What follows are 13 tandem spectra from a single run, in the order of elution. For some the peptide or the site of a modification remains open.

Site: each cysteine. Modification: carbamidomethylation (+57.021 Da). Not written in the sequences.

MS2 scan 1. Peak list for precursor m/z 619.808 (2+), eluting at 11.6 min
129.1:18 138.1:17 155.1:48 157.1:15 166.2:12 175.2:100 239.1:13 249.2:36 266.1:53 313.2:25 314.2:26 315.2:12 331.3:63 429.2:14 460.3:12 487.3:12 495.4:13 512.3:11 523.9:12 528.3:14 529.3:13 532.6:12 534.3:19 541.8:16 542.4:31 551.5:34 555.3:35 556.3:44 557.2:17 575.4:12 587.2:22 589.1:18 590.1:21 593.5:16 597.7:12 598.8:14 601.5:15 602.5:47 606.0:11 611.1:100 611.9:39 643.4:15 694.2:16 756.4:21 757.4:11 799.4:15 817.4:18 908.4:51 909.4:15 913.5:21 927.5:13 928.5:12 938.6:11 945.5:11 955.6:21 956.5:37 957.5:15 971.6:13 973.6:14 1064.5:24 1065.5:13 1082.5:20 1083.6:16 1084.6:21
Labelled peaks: y1 (175.2); y2 (331.3); y8 (973.6); y8^2 (487.3); y9^2 (551.5); b2 (266.1); b6 (694.2); b8 (908.4); b9 (1064.5); y1-18 (157.1); y2-18 (313.2); y2-17 (314.2); y4-17 (528.3); y8-17 (956.5); y9-17 (1084.6); b2-17 (249.2); p-18^2 (611.1); b8 iso1 (909.4); y8-17 iso1 (957.5); b9 iso1 (1065.5)
First choice: HQSGFHVDRR
Conf.: confident, 99%
Formula: C52H79N21O15
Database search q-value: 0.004
Stretches of unproven order: S3-H6, V7-D8

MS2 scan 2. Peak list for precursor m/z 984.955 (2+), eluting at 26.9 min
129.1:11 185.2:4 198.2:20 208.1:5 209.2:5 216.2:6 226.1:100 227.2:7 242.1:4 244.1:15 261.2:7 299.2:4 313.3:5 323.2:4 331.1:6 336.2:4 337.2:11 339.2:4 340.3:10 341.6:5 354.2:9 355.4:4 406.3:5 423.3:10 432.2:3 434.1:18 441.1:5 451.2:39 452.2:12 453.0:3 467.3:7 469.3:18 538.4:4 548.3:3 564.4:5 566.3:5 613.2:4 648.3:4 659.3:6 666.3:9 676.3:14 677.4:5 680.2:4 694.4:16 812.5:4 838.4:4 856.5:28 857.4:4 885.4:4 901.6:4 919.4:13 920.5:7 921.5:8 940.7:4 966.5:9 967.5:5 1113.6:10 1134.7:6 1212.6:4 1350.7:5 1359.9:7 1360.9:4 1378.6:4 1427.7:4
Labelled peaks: y2 (261.2); y5 (613.2); y10 (1113.6); y11 (1212.6); y13 (1427.7); b2 (216.2); b3 (331.1); b8 (856.5); y1-18 (129.1); y2-17 (244.1); y6-18 (694.4); b2-18 (198.2); b3-18 (313.3); b8-18 (838.4); b10-18 (966.5); a9 (885.4); b8 iso1 (857.4)
First choice: SKDPNSQVGACIVNSENK, carrying a sodium ion in place of a proton (+21.982 Da) at an undetermined site
Conf.: tentative, 40%

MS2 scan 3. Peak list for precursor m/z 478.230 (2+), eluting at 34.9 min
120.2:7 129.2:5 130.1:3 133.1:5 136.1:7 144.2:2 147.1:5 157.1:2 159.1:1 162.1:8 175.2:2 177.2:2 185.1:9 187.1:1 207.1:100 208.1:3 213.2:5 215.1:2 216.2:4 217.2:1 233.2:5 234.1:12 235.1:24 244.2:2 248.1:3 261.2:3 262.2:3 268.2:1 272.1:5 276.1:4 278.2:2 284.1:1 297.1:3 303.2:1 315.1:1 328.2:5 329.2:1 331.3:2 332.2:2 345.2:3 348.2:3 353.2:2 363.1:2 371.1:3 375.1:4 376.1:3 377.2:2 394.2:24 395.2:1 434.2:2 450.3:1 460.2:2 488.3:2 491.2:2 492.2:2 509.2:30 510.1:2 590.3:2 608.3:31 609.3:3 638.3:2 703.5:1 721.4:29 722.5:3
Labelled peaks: y1 (147.1); y2 (234.1); y3 (394.2); y4 (509.2); y5 (608.3); y6 (721.4); b2 (235.1); b3 (348.2); y1-18 (129.2); y2-18 (216.2); y4-18 (491.2); a2 (207.1); imm(F) (120.2); y3 iso1 (395.2); y4 iso1 (510.1); y5 iso1 (609.3)
First choice: SFLVDCSK
Conf.: confident, 99%
Formula: C41H66N10O14S
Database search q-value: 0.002
Stretches of unproven order: S1-F2

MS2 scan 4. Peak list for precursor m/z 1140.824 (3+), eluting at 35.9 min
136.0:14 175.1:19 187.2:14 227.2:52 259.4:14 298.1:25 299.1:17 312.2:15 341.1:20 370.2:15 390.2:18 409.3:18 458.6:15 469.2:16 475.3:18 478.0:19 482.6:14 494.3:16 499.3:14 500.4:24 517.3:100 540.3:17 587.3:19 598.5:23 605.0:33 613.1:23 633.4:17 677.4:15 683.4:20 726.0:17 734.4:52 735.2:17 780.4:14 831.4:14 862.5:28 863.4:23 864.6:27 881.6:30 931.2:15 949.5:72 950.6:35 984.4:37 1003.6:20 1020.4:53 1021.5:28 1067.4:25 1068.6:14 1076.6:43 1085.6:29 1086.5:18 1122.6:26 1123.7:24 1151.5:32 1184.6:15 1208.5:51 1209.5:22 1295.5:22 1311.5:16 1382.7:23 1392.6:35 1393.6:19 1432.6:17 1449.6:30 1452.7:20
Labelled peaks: y1 (175.1); y5 (517.3); y5^2 (259.4); y6 (677.4); y7 (734.4); y9 (949.5); y9^2 (475.3); y10 (1020.4); y11 (1151.5); y12 (1208.5); y12^2 (605.0); y13 (1295.5); y14 (1392.6); y15 (1449.6); b10 (984.4); b11 (1085.6); b14 (1382.7); y5-18 (499.3); y15-17 (1432.6); b5-18 (469.2); b8-18 (780.4); b13 or y27^2 (1311.5); y7 iso1 (735.2); y9 iso1 (950.6); y10 iso1 (1021.5); b11 iso1 (1086.5); y12 iso1 (1209.5); y14 iso1 (1393.6)
First choice: LQGTSSHSADTPEASLDSGEGPSGMASQGCPSASR via the M+1 peak
Conf.: fairly confident, 90%
Formula: C134H215N43O58S2
Stretches of unproven order: L1-D10, P12-A14, S15-E20, S27-Q28, P31-S34

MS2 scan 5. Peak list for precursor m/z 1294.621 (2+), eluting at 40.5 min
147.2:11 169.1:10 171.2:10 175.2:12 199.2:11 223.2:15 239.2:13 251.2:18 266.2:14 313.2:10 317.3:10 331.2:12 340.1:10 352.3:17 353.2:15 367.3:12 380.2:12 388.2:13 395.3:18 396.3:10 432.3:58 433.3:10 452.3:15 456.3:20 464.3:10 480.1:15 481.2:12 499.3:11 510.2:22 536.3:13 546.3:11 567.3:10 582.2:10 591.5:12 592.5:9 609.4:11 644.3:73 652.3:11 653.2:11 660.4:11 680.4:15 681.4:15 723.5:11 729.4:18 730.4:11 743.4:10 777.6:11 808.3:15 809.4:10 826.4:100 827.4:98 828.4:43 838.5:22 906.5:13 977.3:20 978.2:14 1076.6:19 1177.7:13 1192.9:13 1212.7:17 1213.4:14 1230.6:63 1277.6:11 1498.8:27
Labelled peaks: y1 (175.2); y4 (432.3); y6 (644.3); y7 (743.4); y8 (906.5); y10 (1076.6); y11 (1177.7); y14 (1498.8); b3 (367.3); b4 (480.1); b6 (723.5); b7 (838.5); a4 (452.3); y22^2 or b11-18 (1230.6); y4 iso1 (433.3)
First choice: KTHIQDN[+0.9840]HDGTYTVAYVPDVTGR
Conf.: fairly confident, 85%
Lower-ranked matches: KTHIQ[+0.9840]DNHDGTYTVAYVPDVTGR, doubtful, 15%
Formula: C112H170N32O39
Stretches of unproven order: K1-H3, Q5-D6, H8-D9, G10-Y12, V14-A15, P18-D19, V20-G22

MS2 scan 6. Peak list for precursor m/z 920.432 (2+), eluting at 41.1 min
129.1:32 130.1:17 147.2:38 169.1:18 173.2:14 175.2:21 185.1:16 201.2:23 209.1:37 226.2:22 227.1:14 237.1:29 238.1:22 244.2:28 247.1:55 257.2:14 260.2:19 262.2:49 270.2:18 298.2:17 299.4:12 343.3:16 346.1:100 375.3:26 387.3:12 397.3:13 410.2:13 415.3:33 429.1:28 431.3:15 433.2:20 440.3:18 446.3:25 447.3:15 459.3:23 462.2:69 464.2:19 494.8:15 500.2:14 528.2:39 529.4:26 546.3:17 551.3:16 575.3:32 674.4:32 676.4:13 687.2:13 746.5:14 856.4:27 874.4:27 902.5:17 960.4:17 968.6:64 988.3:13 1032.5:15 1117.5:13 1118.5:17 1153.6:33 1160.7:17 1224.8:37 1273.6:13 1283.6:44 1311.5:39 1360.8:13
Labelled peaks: y1 (147.2); y2 (260.2); y8 (874.4); y10 (1032.5); y11 (1160.7); y12 (1273.6); y13 (1360.8); b12 (1311.5); y1-18 (129.1); y3-18 (343.3); y4-17 (415.3); y8-18 (856.4); b4-18 (462.2)
First choice: TSMCSIQSAPPEPATLK + a sodium ion in place of a proton (+21.982 Da) (site open)
Conf.: fairly confident, 90%

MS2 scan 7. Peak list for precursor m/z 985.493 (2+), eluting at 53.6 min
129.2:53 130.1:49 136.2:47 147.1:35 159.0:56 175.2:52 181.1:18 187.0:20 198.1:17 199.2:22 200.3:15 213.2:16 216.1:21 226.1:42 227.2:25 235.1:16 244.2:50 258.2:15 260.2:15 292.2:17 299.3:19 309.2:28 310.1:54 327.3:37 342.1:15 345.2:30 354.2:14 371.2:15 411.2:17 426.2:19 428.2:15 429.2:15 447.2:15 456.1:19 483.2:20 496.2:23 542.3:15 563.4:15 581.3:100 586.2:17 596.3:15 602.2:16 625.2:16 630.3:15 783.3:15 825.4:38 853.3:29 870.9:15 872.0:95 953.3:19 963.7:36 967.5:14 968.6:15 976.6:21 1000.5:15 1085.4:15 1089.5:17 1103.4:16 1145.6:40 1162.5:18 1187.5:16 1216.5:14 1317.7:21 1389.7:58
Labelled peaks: y1 (175.2); y5 (581.3); y7 (825.4); y11 (1317.7); y16^2 (872.0); b11 (1145.6); b13 (1389.7); y5-18 (563.4); y10-17 (1187.5); a4 (354.2); p-18^2 (976.6)
First choice: KVPGVTAIELDEDTGTFR with a sodium ion in place of a proton (+21.982 Da) (unlocalised)
Conf.: tentative, 40%

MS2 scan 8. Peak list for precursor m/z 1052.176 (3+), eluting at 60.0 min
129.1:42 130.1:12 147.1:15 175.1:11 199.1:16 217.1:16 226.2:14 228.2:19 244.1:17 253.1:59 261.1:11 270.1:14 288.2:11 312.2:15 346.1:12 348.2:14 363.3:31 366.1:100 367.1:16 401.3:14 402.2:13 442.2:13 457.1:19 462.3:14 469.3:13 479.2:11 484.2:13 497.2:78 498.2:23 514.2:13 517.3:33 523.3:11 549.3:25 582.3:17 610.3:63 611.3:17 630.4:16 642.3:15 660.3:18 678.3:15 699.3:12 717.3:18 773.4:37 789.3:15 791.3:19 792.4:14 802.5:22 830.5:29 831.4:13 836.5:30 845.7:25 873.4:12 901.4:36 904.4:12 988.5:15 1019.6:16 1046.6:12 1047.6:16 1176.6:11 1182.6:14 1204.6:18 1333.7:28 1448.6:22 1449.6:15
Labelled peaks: y1 (147.1); y3 (363.3); y4 (462.3); y5 (549.3); y6 (678.3); y7 (791.3); y8 (904.4); b2 (228.2); b5 (517.3); b6 (630.4); b7 (717.3); b8 (830.5); b9 (901.4); b10 (988.5); b12 (1204.6); b13 (1333.7); b14 (1448.6); b16^2 (845.7); y3-17 (346.1); y6-18 (660.3); y7-18 (773.4); b7-18 (699.3); a8 (802.5); a9 (873.4); a12 (1176.6); a1 or y1-18 (129.1); y14^2 or b15^2 (789.3); a11 or y9-17 (1047.6); b8 iso1 (831.4); b14 iso1 (1449.6)
First choice: RASSDLSIASSEEDKLSQNACILESVSEK via the M+1 peak
Conf.: fairly confident, 90%
Lower-ranked matches: RASSDLSIASSEEDKLSQN[+0.9840]ACILESVSEK, doubtful, 5%
Formula: C128H217N37O53S
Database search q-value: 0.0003
Stretches of unproven order: R1-A2, S3-D5, S11-E12, K15-L16, S17-C21, S27-E28

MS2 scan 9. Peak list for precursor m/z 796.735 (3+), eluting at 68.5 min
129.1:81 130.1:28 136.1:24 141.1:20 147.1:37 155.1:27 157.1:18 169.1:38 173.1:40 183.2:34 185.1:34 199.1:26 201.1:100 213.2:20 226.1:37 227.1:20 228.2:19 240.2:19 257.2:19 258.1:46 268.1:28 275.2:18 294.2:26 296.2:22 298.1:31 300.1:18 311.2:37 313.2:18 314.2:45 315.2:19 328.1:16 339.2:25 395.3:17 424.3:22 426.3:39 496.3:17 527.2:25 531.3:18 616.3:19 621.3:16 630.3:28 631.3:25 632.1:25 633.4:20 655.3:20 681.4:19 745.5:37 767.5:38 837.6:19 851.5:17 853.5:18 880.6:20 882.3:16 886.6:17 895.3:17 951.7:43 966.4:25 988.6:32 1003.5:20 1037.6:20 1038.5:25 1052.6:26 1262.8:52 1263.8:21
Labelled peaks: y1 (147.1); y2 (275.2); y17^2 (988.6); y18^2 (1038.5); b2 (201.1); b3 (314.2); b15^2 (837.6); b17^2 (951.7); y1-18 (129.1); y2-18 (257.2); b2-18 (183.2); b3-18 (296.2); b4-18 (395.3); b5-18 (496.3); a2 (173.1); y5 or y10^2 (616.3)
First choice: EAIVTSEELGQDLEHVEVLQK with a sodium ion in place of a proton (+21.982 Da) (unlocalised)
Conf.: tentative, 40%

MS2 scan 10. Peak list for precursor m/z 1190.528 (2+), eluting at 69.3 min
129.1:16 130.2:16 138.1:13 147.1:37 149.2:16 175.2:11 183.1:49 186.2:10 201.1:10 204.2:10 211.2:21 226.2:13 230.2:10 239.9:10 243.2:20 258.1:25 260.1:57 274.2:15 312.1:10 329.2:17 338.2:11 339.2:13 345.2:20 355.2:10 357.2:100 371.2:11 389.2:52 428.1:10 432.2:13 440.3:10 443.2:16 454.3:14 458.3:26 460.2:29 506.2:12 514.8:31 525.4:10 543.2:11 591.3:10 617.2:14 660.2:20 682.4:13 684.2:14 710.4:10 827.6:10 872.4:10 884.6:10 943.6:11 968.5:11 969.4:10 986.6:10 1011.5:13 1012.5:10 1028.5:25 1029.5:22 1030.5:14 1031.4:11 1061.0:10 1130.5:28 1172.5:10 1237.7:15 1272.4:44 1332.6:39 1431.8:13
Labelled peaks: y1 (147.1); y3 (357.2); y4 (458.3); y6 (660.2); y10 (1130.5); y12 (1332.6); y13 (1431.8); y19^2 (1061.0); b3 (389.2); b4 (460.2); b5 (591.3); y1-18 (129.1); y3-18 (339.2); y4-18 (440.3); b4-17 (443.2); a4 (432.2); y2-17 or b2-17 (243.2); b2 or y2 (260.1)
First choice: MQEAMTQEVSDVFSDTTTPIK + a sodium ion in place of a proton (+21.982 Da) (site open)
Conf.: fairly confident, 90%

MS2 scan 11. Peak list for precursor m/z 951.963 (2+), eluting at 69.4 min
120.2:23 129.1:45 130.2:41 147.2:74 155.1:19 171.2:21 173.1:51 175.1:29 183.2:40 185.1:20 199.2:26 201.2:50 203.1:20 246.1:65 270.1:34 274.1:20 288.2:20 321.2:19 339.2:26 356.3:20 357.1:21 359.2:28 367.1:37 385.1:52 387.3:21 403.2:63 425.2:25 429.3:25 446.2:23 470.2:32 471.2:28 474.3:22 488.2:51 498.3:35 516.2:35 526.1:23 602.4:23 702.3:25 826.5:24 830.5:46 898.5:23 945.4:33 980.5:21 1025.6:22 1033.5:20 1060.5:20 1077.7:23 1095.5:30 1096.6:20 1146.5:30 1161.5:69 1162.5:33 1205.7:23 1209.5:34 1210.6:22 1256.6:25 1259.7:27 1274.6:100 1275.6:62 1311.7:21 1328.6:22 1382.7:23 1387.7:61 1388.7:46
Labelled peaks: y1 (147.2); y2 (246.1); y3 (359.2); y4 (446.2); y8 (945.4); y9 (1060.5); y10 (1161.5); y11 (1274.6); y12 (1387.7); b2 (201.2); b3 (288.2); b4 (403.2); b5 (516.2); b10 (1095.5); b11 (1209.5); y1-18 (129.1); y4-17 (429.3); y11-18 (1256.6); b3-18 (270.1); b4-18 (385.1); b5-18 (498.3); a2 (173.1); a5 (488.2); a12 (1328.6); b10 iso1 (1096.6); y10 iso1 (1162.5); b11 iso1 (1210.6); y11 iso1 (1275.6); y12 iso1 (1388.7)
First choice: EASDIILTDDNFTSIVK with a sodium ion in place of a proton (+21.982 Da); the site is not settled
Conf.: fairly confident, 90%

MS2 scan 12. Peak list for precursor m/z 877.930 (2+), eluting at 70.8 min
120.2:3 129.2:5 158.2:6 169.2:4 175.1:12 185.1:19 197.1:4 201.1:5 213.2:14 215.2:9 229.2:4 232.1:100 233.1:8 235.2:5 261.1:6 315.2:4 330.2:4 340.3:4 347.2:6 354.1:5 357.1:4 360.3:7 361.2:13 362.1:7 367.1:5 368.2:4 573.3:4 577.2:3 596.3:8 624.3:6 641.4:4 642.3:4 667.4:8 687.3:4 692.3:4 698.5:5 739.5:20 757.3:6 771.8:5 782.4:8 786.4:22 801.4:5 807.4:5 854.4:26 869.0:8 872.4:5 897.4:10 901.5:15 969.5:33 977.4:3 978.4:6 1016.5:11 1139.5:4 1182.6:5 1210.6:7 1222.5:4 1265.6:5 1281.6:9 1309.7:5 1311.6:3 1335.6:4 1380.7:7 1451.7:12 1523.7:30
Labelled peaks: y1 (175.1); y2 (232.1); y3 (347.2); y7 (687.3); y8 (786.4); y9 (901.5); y10 (1016.5); y13^2 (698.5); y14^2 (771.8); b2 (213.2); b3 (360.3); b5 (624.3); b6 (739.5); b7 (854.4); b8 (969.5); b10 (1139.5); b11 (1210.6); b12 (1309.7); b14 (1523.7); y1-17 (158.2); y2-17 (215.2); y3-17 (330.2); y12-17 (1265.6); a2 (185.1); a5 (596.3); a11 (1182.6); a12 (1281.6); p-18^2 (869.0); imm(F) (120.2)
First choice: VIFLEDDDVAAVVDGR, carrying a sodium ion in place of a proton (+21.982 Da) at an undetermined site
Conf.: fairly confident, 90%

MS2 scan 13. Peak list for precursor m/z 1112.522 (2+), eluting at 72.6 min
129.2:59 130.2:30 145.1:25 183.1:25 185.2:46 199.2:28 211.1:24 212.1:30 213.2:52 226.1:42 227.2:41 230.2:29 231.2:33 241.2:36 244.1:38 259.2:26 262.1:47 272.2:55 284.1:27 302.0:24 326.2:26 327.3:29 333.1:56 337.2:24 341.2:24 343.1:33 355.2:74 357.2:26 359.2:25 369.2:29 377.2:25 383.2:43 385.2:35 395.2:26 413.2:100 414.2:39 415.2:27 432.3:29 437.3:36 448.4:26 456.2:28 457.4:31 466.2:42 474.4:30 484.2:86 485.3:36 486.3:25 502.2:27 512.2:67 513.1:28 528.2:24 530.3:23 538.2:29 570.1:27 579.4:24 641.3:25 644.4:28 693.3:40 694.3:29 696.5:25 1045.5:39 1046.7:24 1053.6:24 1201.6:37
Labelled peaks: y2 (262.1); y3 (333.1); y4 (432.3); y5 (579.4); y6 (693.3); b2 (259.2); b5 (530.3); y1-18 (129.2); b2-18 (241.2); b3-17 (357.2); b4-18 (413.2); b5-18 (512.2); a2 (231.2); a5 (502.2); b4-18 iso1 (414.2)
First choice: EEN[+0.9840]GVLVLNDANFDNFVADK
Conf.: fairly confident, 85%
Formula: C97H146N24O36
Stretches of unproven order: N3-V5, L6-D14, D19-K20

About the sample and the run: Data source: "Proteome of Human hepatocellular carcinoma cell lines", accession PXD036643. Derived from Homo sapiens. Recorded for this sample: run type: fraction series; strain: HCCLM3; material: cultured cells; health: hepatocellular carcinoma; medium: DMEM with 10% fetal bovine serum; extract: whole-cell lysate tryptic peptides, high-pH reversed-phase fractionated; fraction: 3. Protease used: trypsin. Fragmentation was carried out by HCD, with Q Exactive HF as the instrument. Low-resolution MS/MS; allow 0.5 m/z on fragment masses.